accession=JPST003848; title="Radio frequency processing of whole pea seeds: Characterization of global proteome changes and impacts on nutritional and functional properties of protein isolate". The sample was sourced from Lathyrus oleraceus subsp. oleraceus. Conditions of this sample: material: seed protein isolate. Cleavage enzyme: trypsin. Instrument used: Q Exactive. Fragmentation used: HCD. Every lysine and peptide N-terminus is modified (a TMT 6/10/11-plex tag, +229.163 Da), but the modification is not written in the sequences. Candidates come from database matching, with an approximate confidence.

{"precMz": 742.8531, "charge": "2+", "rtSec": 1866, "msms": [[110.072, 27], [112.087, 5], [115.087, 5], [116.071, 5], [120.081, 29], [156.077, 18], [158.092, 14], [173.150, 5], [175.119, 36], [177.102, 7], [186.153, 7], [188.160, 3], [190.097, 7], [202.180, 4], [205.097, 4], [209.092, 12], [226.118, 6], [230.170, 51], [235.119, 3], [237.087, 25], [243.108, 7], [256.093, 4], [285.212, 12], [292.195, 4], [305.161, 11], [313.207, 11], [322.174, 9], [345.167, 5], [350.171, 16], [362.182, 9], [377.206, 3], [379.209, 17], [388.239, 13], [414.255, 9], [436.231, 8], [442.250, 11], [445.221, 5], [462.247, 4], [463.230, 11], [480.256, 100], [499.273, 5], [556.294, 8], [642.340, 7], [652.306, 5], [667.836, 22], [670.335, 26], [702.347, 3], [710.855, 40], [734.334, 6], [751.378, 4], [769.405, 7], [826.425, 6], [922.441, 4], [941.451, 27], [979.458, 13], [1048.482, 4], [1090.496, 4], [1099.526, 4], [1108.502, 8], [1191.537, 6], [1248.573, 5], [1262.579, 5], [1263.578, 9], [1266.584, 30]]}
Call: M[+15.9949]EGGNVGDTGFR
Reliability: firm, 99%
Modifications: oxidation on M1
Formula: C58[13C]4H98N17[15N]O22S
Theoretical neutral mass: 1483.6928 Da
Mass error: -0.8 ppm
Species: Pisum sativum
Marked peaks: 175.119 y1, 379.209 y3, 480.256 y4, 652.306 y6, 751.378 y7, 922.441 y9, 979.458 y10, 1108.502 y11, 377.206 b1, 734.334 b5, 158.092 y1-NH3, 305.161 y2-NH3, 362.182 y3-NH3, 462.247 y4-H2O, 463.230 y4-NH3, 1090.496 y11-H2O, 442.250 b2-CH4SO, 499.273 b3-CH4SO, 556.294 b4-CH4SO, 670.335 b5-CH4SO, 769.405 b6-CH4SO, 826.425 b7-CH4SO, 941.451 b8-CH4SO, 1099.526 b10-CH4SO, 710.855 precursor-CH4SO^2, 112.087 Imm-R-NH3, 120.081 Imm-F, 230.170 cleaved tag